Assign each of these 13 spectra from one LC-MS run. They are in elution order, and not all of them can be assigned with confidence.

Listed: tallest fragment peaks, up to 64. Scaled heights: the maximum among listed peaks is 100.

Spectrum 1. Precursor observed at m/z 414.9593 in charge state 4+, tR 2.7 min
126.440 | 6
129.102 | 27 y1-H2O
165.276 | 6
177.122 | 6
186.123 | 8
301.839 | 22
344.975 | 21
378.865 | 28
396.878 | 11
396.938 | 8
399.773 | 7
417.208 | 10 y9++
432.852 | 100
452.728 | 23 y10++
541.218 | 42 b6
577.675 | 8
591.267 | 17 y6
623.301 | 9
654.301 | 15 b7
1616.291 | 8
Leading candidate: M[Oxidation]GHAGAIVAGGKGDANSK (0.90)
Cleavages seen: 5 of 17

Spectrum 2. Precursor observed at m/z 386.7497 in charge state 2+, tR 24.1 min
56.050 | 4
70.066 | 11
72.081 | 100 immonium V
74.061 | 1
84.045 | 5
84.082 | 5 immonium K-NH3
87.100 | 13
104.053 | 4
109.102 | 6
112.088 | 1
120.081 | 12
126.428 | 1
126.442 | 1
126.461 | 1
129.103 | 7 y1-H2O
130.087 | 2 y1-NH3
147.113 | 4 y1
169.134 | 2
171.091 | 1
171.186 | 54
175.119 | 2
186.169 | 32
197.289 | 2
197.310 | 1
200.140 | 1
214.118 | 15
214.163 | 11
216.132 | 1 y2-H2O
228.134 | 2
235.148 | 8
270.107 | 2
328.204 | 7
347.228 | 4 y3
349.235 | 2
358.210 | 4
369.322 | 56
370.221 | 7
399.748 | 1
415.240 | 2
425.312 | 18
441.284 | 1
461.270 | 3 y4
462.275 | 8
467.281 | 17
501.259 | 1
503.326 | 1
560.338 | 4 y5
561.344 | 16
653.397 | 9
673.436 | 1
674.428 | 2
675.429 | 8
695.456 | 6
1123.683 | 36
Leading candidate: VLVNISK (0.90)
Cleavages seen: 4 of 6

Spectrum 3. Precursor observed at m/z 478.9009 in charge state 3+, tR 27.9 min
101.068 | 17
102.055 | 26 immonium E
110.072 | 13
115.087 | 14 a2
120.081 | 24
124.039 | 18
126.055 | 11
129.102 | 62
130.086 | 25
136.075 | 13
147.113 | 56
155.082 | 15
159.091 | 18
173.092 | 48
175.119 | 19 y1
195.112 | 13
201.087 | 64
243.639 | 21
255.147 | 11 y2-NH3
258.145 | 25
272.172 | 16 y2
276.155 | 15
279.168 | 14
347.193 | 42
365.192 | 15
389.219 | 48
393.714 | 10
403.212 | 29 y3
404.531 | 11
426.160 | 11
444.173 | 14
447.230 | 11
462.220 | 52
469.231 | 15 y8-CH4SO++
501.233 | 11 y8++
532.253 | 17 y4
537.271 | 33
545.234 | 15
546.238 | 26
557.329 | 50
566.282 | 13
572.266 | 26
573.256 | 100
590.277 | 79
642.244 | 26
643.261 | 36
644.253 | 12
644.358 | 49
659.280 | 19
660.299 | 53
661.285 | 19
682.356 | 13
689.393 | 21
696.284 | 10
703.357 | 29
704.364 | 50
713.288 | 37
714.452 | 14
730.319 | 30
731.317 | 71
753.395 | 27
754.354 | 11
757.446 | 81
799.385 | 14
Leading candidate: AAPPPPPM[Oxidation]QEMPR (0.90)
Cleavages seen: 5 of 12
Likely co-fragmented peptide: KDWDNALQDAEK (3+, m/z 478.23): y1 147.113 | y2 276.155 | y3 347.193 | y4 462.220 | b4 545.234 | y5 590.277 | b5 659.280 | y6 703.357 | b6 730.319

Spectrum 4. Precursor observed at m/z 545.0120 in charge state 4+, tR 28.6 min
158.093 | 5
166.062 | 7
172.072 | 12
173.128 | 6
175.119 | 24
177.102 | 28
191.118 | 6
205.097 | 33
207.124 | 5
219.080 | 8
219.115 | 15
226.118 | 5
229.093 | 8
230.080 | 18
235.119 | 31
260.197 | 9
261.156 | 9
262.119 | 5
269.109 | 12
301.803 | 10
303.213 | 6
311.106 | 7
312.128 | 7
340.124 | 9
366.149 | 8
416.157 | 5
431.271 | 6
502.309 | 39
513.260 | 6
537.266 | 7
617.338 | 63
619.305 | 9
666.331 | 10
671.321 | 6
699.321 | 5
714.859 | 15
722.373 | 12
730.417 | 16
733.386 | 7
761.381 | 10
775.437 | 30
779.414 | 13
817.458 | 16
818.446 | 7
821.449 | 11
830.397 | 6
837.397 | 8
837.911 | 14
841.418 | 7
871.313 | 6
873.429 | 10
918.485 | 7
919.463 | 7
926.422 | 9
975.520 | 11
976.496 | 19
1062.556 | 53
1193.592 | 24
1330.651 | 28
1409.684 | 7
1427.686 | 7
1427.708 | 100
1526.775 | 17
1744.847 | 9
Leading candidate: no reliable match

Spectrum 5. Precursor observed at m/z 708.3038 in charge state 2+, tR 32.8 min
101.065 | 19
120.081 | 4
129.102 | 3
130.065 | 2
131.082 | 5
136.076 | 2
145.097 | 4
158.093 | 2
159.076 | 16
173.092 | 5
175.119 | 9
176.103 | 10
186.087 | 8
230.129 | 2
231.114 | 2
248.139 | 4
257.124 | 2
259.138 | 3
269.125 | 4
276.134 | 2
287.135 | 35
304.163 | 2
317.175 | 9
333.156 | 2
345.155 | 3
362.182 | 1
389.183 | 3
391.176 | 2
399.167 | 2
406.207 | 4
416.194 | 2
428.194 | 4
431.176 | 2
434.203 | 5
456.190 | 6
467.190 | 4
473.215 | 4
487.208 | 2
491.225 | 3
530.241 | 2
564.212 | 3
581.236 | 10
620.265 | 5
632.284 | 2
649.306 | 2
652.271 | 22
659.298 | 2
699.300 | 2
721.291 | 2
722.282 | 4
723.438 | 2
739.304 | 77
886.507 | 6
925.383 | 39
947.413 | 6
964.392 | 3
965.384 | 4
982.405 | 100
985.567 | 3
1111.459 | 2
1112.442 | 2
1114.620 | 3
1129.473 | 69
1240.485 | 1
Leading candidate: none found
Some peaks fit a peptide that may have been co-isolated: TAEEVYTALYKK (2+, m/z 708.37): b2 173.092 | b4 431.176 | y6 723.438 | y7 886.507 | y8 985.567 | y9 1114.620

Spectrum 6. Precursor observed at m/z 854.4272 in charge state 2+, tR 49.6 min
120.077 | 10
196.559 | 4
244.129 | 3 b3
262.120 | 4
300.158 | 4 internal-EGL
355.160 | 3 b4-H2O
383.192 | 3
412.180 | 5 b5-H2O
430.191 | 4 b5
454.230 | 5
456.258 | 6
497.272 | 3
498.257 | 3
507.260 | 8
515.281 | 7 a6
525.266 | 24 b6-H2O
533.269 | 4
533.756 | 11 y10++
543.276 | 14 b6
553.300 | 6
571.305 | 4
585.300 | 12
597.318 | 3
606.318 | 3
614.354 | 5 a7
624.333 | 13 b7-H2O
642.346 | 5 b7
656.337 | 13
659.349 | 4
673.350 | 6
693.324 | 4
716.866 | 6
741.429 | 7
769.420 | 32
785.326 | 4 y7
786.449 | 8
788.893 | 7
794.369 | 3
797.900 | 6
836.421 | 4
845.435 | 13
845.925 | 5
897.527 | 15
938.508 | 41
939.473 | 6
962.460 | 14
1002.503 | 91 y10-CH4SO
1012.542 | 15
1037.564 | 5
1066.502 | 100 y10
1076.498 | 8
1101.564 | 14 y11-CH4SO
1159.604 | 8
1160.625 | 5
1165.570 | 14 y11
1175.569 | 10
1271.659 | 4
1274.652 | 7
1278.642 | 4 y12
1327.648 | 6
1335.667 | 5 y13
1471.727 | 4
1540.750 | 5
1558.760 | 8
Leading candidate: AATEGLVPAIM[Oxidation]ATSGM[Oxidation]R (0.80)
Likely co-fragmented peptide: ATFNVVNPATGEISC[Carbamidomethyl]K (2+, m/z 854.42): y4 507.260 | b5 533.269 | y6 693.324 | y7 794.369 | y9 962.460 | y10 1076.498 | y11 1175.569

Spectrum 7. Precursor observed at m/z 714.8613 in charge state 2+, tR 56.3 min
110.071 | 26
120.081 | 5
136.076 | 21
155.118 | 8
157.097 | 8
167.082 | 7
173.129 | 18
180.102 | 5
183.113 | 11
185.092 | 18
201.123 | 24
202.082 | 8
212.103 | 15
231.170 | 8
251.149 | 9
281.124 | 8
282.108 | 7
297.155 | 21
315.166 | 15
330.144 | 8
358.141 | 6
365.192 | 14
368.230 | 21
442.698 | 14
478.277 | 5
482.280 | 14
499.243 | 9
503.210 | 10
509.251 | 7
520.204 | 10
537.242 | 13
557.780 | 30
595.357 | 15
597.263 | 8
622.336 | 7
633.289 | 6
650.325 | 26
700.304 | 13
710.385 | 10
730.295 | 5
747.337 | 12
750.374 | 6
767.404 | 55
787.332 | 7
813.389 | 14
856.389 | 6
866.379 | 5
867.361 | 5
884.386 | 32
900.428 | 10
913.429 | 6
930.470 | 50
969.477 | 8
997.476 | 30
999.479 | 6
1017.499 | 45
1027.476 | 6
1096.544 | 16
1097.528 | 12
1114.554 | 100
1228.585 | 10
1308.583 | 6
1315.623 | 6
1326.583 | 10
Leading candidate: no reliable match

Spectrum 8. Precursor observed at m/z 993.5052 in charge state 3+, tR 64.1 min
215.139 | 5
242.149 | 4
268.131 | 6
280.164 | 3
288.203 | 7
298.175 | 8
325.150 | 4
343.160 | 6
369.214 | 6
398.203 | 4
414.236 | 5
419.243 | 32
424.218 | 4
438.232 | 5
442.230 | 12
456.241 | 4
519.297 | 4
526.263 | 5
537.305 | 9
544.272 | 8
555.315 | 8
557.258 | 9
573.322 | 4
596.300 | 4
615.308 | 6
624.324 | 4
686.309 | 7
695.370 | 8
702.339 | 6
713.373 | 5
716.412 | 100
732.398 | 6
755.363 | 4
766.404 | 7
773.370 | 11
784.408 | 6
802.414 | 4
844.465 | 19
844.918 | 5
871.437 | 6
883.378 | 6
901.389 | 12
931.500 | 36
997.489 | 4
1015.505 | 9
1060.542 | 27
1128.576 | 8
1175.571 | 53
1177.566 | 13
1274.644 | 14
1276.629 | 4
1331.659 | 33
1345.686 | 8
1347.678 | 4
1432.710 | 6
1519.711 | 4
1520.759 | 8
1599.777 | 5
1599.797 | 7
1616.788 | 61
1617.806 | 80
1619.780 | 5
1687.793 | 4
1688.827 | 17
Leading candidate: not identified

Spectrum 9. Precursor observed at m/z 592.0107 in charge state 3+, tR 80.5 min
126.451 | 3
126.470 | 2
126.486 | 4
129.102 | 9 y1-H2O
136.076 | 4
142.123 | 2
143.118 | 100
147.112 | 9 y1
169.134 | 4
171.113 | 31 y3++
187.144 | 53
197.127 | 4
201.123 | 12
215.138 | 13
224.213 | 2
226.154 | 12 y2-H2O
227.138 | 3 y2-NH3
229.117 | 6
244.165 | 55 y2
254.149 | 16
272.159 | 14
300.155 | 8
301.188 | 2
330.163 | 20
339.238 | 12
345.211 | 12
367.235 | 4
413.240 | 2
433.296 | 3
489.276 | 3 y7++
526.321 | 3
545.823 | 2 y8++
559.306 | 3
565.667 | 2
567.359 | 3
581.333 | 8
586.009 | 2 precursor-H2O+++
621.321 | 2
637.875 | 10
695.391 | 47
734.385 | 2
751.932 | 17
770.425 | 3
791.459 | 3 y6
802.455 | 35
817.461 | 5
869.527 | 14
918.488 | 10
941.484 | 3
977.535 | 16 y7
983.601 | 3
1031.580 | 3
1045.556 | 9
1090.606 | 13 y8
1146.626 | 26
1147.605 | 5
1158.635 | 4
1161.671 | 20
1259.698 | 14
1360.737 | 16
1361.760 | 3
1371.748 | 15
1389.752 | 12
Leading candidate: TPLLKMLWRFFPPK (0.50) / TVALPNIFRALLSSSGK (0.10)
Another sequence also explains some of the peaks.

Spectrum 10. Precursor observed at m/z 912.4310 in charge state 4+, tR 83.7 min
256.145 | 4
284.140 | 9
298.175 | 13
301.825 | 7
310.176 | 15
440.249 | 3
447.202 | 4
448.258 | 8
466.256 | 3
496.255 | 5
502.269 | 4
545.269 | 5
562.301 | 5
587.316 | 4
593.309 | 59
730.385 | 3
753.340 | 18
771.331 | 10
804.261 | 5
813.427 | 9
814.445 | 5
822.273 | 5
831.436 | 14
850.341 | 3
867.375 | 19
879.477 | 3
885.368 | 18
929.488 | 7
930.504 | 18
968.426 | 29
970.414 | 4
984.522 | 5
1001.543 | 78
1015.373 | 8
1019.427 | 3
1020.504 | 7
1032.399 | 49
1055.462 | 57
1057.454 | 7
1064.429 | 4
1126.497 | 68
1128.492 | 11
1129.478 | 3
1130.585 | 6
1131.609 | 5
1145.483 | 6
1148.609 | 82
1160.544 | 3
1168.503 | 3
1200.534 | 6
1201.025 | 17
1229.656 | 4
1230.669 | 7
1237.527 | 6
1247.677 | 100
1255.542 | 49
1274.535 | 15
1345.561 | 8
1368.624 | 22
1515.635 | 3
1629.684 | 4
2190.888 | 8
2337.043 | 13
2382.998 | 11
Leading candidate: not identified
Some peaks fit a peptide that may have been co-isolated: KVGYNPATVAFVPISGFNGDNMLEASTNC[Carbamidomethyl]PWYK (4+, m/z 912.68): y2 310.176 | b4 448.258 | y3 496.255 | b5 562.301 | y4 593.309 | b7 730.385 | y5 753.340 | b8 831.436 | b9 930.504 | y7 968.426 | b10 1001.543 | y8 1055.462 | y9 1126.497 | b11 1148.609 | b12 1247.677 | y10 1255.542 | y11 1368.624

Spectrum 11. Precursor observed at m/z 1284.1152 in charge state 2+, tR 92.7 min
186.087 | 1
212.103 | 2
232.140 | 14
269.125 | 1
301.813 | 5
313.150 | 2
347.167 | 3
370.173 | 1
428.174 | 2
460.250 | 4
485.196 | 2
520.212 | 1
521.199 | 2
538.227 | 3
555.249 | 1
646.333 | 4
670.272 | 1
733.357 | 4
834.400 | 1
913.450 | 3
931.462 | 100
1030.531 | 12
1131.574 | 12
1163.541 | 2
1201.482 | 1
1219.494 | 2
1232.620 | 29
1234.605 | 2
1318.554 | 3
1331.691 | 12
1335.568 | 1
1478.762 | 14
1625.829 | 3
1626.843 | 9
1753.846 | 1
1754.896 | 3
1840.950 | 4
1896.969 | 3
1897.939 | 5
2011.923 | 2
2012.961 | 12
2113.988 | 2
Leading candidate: none found

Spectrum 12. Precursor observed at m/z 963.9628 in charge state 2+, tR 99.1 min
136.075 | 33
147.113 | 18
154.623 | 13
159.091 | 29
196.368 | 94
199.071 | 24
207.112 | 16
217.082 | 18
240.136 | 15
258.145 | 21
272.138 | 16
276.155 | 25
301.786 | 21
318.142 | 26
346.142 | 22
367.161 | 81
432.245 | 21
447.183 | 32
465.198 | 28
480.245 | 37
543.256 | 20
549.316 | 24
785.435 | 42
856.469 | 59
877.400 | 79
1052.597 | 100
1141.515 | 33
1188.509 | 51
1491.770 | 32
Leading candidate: none found

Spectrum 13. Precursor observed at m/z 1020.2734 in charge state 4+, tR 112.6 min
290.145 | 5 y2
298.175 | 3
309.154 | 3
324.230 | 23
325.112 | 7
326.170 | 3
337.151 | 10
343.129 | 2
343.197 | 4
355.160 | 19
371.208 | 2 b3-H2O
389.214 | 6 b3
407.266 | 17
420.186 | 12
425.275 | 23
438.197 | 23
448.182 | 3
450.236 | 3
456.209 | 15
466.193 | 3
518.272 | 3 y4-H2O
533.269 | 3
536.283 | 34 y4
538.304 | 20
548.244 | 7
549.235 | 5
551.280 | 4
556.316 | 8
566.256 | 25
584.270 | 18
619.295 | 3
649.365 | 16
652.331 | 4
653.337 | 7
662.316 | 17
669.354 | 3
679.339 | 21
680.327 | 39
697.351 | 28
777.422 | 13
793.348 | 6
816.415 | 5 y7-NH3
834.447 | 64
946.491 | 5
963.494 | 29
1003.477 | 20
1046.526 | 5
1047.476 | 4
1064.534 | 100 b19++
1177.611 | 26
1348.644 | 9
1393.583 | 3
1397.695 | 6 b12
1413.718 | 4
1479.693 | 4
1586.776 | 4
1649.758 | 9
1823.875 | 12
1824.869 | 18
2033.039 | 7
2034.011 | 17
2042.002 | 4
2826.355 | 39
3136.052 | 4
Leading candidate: LFQSTDIRGFTMQM[Oxidation]ALAVTAKSQGFSIAEVPISFVDR (0.40) / LFQSTDIRGFTM[Oxidation]QMALAVTAKSQGFSIAEVPISFVDR (0.05)
Localization is not certain.

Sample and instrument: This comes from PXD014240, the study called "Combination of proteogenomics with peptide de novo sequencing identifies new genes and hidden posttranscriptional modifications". The sample was sourced from Sordaria macrospora. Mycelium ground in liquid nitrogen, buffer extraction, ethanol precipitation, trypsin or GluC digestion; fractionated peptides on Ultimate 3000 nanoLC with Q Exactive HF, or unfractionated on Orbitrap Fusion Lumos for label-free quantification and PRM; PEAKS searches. Recorded for this sample: strain: R19027 (wild type); genotype: wild type; genome: PRJNA391581; material: mycelium; time: 7 days; medium: BMM liquid medium; method: trypsin digestion, pH 8. Proteolysis was carried out with trypsin.